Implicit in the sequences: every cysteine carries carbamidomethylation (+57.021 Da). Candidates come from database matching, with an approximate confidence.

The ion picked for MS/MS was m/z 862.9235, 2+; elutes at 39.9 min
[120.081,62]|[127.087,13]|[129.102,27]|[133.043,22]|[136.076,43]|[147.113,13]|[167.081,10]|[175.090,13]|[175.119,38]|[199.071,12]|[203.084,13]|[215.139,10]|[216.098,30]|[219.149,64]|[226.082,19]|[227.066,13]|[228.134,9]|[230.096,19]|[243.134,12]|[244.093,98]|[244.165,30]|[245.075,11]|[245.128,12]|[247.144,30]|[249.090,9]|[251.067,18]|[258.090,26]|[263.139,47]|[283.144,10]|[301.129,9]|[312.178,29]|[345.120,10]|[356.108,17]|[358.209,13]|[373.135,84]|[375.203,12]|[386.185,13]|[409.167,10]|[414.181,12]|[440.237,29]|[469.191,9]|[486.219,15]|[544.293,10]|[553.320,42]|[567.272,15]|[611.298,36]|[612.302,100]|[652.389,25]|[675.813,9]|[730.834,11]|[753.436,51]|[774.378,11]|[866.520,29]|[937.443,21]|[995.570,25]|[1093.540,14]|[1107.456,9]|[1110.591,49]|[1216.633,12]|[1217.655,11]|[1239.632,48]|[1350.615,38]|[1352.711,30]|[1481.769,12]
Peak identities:
244.093 b2
373.135 b3
753.436 y6
1110.591 y9
1239.632 y10
553.320 y4
175.119 y1
1352.711 y11
216.098 a2
440.237 y3
866.520 y7
312.178 y2
995.570 y8
652.389 y5
226.082 b2-H2O
356.108 b3-NH3
486.219 b4
227.066 b2-NH3
243.134 int(EL)
1481.769 y12
245.075 int(ED)
215.139 int(LT)
469.191 b4-NH3
Leading candidate: NEELEDELTVLQHR
Certainty: high
Modified residues: none | Error: -3.0 ppm | Backbone bonds with an ion: 12 of 13 | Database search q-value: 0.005

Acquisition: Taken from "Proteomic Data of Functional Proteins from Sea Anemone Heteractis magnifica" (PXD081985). Digest: trypsin. Fragmentation: HCD; instrument: Q Exactive.